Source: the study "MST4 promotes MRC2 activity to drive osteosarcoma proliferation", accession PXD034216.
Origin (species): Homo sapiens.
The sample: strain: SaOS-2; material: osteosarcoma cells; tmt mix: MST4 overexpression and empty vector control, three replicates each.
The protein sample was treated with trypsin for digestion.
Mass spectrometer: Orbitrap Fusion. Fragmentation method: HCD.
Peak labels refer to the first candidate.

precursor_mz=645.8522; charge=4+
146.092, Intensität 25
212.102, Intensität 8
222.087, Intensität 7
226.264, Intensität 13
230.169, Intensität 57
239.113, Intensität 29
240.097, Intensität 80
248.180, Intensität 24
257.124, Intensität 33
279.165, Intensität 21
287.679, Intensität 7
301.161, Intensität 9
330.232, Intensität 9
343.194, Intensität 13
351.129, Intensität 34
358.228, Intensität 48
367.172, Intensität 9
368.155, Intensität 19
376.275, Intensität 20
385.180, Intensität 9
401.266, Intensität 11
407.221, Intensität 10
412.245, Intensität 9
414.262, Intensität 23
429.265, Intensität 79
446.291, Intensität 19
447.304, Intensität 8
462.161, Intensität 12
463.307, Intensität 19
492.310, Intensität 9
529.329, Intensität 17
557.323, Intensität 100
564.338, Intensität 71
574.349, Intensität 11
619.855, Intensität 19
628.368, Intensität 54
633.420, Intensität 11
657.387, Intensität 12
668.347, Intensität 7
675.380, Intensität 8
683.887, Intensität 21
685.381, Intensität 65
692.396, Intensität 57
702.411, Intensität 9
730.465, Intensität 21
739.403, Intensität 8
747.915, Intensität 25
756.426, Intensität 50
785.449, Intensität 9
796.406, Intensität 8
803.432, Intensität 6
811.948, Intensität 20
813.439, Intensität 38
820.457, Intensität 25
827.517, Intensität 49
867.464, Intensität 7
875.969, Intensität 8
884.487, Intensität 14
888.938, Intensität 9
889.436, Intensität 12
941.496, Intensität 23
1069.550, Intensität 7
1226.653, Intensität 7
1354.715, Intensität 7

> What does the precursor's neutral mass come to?
Computed: 2579.380 Da. Method: (m/z − 1.00728) × 4.

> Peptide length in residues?
Residue count: 19.

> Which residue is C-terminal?
K = lysine.

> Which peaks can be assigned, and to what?
376.28 is y1 +K(+229.16), 463.31 is y2 +S, 730.47 is y5 +PGL, 827.52 is y6 +P, 414.26 is y6²⁺, 492.31 is y7²⁺ +R, 564.34 is y9²⁺ +GS, 628.37 is y10²⁺ +Q, 692.40 is y11²⁺ +Q, 756.43 is y12²⁺ +Q, 820.46 is y13²⁺ +Q, 884.49 is y14²⁺ +Q, 358.23 is b1 +(+229.16)-Q, 429.27 is b2 +A, 557.32 is b3 +Q, 685.38 is b4 +Q, 813.44 is b5 +Q, 941.50 is b6 +Q, 1069.55 is b7 +Q, 619.86 is y10-NH3²⁺, 683.89 is y11-NH3²⁺, 747.92 is y12-NH3²⁺, 811.95 is y13-NH3²⁺, 875.97 is y14-NH3²⁺, 796.41 is b5-NH3, 330.23 is a1, 401.27 is a2, 529.33 is a3, 657.39 is a4, 785.45 is a5, 257.12 is QQ internal, 301.16 is GSR internal, 385.18 is QQQ internal, 230.17 is tag ion

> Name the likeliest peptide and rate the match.
- (+229.16)-QAQQQQQQQQGSRPPGLSK(+229.16), probability 99%

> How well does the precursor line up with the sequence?
Taking 645.8556 as the calculated m/z, the error equals -5.3 ppm.

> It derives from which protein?
MAX gene-associated protein (MGA, Q8IWI9), residues 972 to 990.

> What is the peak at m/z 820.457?
The peak at m/z 820.457 comes from y13²⁺, that is, the last 13 residues (QQQQGSRPPGLSK), charge 2+.